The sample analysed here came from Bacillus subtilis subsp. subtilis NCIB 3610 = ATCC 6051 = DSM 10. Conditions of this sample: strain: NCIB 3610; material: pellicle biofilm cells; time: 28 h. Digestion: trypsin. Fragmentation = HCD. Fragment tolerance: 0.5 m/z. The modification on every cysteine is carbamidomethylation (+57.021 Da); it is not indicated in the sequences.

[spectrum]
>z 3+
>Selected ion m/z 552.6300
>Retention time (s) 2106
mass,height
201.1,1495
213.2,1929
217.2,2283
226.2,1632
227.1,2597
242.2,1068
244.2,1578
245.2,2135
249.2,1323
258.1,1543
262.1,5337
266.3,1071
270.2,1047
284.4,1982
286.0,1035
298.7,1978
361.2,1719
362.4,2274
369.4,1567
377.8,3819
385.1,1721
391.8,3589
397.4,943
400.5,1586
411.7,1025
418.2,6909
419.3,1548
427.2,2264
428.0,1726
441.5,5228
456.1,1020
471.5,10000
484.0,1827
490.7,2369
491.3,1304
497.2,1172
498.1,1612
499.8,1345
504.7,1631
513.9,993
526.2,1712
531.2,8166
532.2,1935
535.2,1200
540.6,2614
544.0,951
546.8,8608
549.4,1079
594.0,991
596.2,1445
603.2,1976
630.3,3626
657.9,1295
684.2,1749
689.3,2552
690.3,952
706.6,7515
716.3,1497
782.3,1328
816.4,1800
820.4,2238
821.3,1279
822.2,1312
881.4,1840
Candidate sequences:
#1 EDPKRDVWVIGVDK (confidence 99%)
Modifications: none
Neutral mass: 1654.868 Da
Order taken from the database: E1-D2, R5-V7, D13-K14
Peaks accounted for: 262.1 = y2, 361.2 = y3, 418.2 = y4, 531.2 = y5, 266.3 = y5^2, 630.3 = y6, 816.4 = y7, 594.0 = y10^2, 657.9 = y11^2, 706.6 = y12^2, 471.5 = y12^3, 513.9 = b8^2, 546.8 = prec-H2O^3, 419.3 = y4 iso1, 532.2 = y5 iso1